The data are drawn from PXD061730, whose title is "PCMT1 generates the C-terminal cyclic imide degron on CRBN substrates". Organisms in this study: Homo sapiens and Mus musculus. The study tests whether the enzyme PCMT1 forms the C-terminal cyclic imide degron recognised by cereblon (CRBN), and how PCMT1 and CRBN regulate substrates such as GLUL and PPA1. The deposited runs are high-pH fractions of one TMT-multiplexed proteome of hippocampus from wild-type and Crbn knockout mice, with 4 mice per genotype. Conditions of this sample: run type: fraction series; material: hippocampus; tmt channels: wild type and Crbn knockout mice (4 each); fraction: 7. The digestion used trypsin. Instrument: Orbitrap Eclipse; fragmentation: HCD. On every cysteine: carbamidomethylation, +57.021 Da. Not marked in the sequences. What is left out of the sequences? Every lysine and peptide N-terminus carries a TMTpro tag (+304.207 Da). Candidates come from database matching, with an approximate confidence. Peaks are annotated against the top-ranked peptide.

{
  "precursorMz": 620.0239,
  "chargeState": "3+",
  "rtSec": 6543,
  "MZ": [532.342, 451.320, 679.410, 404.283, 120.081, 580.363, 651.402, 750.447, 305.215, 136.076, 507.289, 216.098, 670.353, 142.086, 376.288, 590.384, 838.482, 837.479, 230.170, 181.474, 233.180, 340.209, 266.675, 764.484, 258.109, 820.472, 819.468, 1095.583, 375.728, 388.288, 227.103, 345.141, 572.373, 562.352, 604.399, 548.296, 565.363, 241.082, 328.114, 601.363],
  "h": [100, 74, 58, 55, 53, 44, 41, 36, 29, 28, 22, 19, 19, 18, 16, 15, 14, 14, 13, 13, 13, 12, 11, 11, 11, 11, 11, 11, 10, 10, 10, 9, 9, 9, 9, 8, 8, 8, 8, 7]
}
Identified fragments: 451.320 -> y1, 580.363 -> y2, 651.402 -> y3, 764.484 -> y4, 404.283 -> b1, 532.342 -> b2, 679.410 -> b3, 750.447 -> b4, 837.479 -> b5, 562.352 -> y2-H2O, 819.468 -> b5-H2O, 376.288 -> a1, 216.098 -> internal SQ, 258.109 -> internal QE, 345.141 -> internal SQE, 120.081 -> immonium F, 305.215 -> whole tag, 820.472 -> b5-H2O isotope, 838.482 -> b5 isotope
Assignment: VQFASQEIAEK - 0.75; alternatively VQFASQELAEK - 0.25
These differ only by I and L, which have the same mass.
Observed mass: 1857.050 Da